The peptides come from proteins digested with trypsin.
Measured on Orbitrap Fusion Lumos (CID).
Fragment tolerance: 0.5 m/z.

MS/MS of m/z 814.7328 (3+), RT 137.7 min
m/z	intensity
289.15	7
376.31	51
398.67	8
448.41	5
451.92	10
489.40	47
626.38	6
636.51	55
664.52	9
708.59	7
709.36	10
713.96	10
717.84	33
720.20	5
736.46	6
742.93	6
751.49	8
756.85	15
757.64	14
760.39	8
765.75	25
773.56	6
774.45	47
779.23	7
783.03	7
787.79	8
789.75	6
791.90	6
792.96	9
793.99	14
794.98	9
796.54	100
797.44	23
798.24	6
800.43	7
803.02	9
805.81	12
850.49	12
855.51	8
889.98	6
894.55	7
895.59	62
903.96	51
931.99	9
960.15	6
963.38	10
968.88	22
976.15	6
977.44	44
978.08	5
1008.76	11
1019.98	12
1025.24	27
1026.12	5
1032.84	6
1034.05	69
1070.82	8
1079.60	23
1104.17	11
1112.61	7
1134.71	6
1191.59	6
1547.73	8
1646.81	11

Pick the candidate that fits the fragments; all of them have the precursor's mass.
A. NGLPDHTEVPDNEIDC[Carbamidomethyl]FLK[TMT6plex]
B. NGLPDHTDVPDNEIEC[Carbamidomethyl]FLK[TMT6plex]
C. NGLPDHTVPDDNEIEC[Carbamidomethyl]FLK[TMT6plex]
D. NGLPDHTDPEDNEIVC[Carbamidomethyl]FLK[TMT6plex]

D. Matching the b and y ions to the spectrum gives 13 for A, 11 for B, 11 for C and 19 for D.

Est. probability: 99%
What each peak is: [(376.31, "y1"), (448.41, "y5^2"), (489.40, "y2"), (626.38, "y8^2"), (636.51, "y3"), (717.84, "b13^2"), (720.20, "y16^3"), (765.75, "b14-18^2 or b14-17^2"), (774.45, "b14^2"), (796.54, "y4"), (797.44, "y4 isotope"), (850.49, "b8"), (895.59, "y5"), (903.96, "b16^2"), (968.88, "b17-18^2 or b17-17^2"), (977.44, "b17^2"), (1008.76, "y6"), (1025.24, "b18-18^2"), (1034.05, "b18^2"), (1070.82, "y16-18^2"), (1079.60, "y16^2"), (1191.59, "b11"), (1547.73, "b14"), (1646.81, "b15")]